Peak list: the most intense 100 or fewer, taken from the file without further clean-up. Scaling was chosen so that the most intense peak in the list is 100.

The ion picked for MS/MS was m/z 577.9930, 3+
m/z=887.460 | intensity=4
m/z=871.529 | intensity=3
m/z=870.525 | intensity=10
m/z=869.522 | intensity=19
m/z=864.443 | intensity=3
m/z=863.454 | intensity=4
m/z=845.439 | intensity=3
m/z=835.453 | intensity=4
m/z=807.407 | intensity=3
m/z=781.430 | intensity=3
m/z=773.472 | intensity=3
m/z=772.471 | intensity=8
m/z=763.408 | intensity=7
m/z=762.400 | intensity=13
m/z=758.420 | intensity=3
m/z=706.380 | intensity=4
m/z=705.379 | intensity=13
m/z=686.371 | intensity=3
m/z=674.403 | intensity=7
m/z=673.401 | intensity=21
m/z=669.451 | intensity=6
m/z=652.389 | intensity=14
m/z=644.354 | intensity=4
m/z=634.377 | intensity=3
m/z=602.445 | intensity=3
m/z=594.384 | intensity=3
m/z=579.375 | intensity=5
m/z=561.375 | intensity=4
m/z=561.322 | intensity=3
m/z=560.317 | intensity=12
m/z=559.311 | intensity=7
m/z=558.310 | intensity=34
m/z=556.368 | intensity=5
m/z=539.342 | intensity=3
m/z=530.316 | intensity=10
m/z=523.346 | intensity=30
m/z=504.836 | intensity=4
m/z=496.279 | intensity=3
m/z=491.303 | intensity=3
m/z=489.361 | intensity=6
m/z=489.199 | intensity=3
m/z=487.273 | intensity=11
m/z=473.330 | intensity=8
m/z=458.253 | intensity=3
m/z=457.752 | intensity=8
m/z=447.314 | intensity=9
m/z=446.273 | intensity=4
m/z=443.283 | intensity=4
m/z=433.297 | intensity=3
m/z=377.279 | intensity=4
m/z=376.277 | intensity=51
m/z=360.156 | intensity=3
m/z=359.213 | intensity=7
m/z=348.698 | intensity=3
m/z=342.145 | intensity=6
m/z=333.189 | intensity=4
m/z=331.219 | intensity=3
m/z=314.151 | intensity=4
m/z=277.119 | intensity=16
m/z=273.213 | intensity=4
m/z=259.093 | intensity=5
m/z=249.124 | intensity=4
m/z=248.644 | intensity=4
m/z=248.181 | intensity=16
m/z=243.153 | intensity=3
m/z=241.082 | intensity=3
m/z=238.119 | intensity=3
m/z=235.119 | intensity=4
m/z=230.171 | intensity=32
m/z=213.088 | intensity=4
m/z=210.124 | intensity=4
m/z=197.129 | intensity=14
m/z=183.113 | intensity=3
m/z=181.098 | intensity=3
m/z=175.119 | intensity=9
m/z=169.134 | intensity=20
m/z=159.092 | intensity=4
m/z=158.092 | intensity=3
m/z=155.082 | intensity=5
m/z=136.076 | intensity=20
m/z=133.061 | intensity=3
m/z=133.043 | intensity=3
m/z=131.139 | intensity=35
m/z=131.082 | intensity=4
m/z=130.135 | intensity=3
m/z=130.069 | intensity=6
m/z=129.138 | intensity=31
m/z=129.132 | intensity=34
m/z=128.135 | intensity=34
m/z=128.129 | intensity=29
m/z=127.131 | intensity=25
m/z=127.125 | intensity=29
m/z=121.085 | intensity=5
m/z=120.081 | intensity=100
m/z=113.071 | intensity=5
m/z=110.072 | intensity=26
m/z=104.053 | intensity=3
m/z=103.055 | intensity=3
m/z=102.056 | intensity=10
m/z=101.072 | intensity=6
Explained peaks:
175.119: y1 +R
333.189: y3 +GT
446.273: y4 +L
560.317: y5 +N
673.401: y6 +I
772.471: y7 +V
869.522: y8 +P
359.213: b1 +[TMT6plex]-E
487.273: b3 +AG
558.310: b4 +A
705.379: b5 +F
762.400: b6 +G
863.454: b7 +T
158.092: y1-NH3
845.439: b7-H2O
331.219: a1
530.316: a4
835.453: a7
102.056: imm(E)
120.081: imm(F)
230.171: intact tag
127.125: tag reporter
127.131: tag reporter
128.129: tag reporter
128.135: tag reporter
129.132: tag reporter
129.138: tag reporter
130.135: tag reporter
131.139: tag reporter
121.085: imm(F) 13C
559.311: b4 13C
561.322: y5 13C
674.403: y6 13C
706.380: b5 13C
763.408: b6 13C
773.472: y7 13C
870.525: y8 13C
871.529: y8 13C2
Candidate peptides: {"[TMT6plex]-EAGAFGTPVINLGTR": "confident"}
Precursor error: +3.1 ppm
Cleavages seen: 12 of 14
Source protein: Bifunctional UDP-N-acetylglucosamine 2-epimerase/N-acetylmannosamine kinase (GNE, A0A669DUX7)
Stretches of unproven order: A2-G3, G13-T14

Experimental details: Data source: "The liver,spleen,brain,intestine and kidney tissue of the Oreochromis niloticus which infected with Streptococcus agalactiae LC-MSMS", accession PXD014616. The sample originates from Oreochromis niloticus niloticus. The sample: fraction: 5. Protein cleavage by trypsin. Data were collected with HCD fragmentation on Q Exactive.